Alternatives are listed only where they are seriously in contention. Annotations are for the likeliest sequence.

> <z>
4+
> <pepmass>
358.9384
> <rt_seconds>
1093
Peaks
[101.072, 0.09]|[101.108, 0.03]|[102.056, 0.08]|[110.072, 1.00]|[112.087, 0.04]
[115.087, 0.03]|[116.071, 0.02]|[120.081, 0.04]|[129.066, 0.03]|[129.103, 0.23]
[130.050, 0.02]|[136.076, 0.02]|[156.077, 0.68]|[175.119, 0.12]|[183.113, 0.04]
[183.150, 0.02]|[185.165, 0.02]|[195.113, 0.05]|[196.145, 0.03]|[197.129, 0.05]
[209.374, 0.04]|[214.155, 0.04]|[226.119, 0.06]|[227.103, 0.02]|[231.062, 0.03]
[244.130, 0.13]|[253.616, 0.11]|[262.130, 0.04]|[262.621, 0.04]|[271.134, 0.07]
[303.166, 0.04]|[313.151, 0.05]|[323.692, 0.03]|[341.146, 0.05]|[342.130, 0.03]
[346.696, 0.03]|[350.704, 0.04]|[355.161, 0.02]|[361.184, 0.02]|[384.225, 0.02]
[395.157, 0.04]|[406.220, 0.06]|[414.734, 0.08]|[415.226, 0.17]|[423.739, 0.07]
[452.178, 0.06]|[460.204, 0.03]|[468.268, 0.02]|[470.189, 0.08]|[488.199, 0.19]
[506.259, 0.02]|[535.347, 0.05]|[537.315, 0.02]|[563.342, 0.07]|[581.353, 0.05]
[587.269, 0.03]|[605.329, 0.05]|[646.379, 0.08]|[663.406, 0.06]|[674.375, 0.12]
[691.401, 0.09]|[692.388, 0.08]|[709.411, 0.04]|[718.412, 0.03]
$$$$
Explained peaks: y1 +H 156.08, y4 +RGH 506.26, y5 +V 605.33, y5++ 303.17, y6 +L 718.41, y7++ +Q 423.74, b2 +KD 244.13, b4 +DE 488.20, b5 +V 587.27, y7-NH3++ 415.23, b2-H2O 226.12, b2-NH3 227.10, b3-H2O 341.15, b3-NH3 342.13, b4-H2O 470.19, a1 101.11, a4 460.20, internal-DD 231.06, Q immonium 101.07, E immonium 102.06, H immonium 110.07, R-NH3 immonium 112.09
Assignment: KDDEVQLVRGHH
Chance of being right: 99%
PTMs: none
Elemental formula: C60H97N21O20
Mass error: +1.8 ppm
Matched intensity: 57%
Bonds covered: 7 of 11
Measured neutral mass: 1431.724 Da
Order not shown by the fragments: K1-D2, D3-E4, R9-H11

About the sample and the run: Origin (species): Macrostomum lignano. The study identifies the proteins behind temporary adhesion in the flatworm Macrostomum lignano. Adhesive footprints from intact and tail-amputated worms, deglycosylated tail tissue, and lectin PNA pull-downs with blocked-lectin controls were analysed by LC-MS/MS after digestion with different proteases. Conditions of this sample: strain: DV1; material: tail tissue; extract: deglycosylated. Proteolysis: Lys-N. Peptides were fragmented with HCD and the spectra were recorded on Q Exactive.